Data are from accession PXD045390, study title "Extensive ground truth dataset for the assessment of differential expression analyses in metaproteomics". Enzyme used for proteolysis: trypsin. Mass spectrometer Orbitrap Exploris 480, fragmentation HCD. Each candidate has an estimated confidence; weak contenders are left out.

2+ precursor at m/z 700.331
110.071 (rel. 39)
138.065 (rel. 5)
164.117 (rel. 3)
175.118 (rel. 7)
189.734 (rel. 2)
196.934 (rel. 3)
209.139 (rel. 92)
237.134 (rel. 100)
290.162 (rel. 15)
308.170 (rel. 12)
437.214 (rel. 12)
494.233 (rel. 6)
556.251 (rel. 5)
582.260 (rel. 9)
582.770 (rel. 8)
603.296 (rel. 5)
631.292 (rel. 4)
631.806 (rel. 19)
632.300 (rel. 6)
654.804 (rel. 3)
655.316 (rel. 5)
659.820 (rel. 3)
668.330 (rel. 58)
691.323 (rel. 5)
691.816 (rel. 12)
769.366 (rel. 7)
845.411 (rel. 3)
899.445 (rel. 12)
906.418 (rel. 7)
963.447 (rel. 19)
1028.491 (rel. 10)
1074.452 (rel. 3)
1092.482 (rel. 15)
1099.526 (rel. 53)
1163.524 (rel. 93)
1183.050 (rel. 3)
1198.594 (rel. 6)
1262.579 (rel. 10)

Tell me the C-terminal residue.
Arginine, R.

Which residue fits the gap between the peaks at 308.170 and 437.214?
Between the peaks lies a gap of 129.044, matching glutamate (E), for which the residue mass is 129.043.

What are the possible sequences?
HVAEGHNVAM(ox)YR 99%

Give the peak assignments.
imm. H at 110.071; y1 at 175.118; a2 at 209.139; b2 at 237.134; b3-H2O at 290.162; b3 at 308.170; b4 at 437.214; b5 at 494.233; y4 at 556.251; y10^2 at 582.260; a6 at 603.296; b6 at 631.292; y11^2 at 631.806; y5 at 655.316; p-CH4SO^2 at 668.330; p-H2O^2 at 691.323; p-NH3^2 at 691.816; y6 at 769.366; y8-CH4SO at 899.445; y7 at 906.418; y8 at 963.447; y9-CH4SO at 1028.491; y9-H2O at 1074.452; y9 at 1092.482; y10-CH4SO at 1099.526; y10 at 1163.524; y11-CH4SO at 1198.594; y11 at 1262.579

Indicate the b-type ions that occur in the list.
b2, b3, b4, b5 and b6.

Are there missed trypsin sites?
No.

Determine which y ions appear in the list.
y1, y4, y5, y6, y7, y8, y9, y10 and y11.

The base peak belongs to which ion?
The ion at m/z 237.134 is b2, corresponding to the first 2 residues (HV), charge 1+.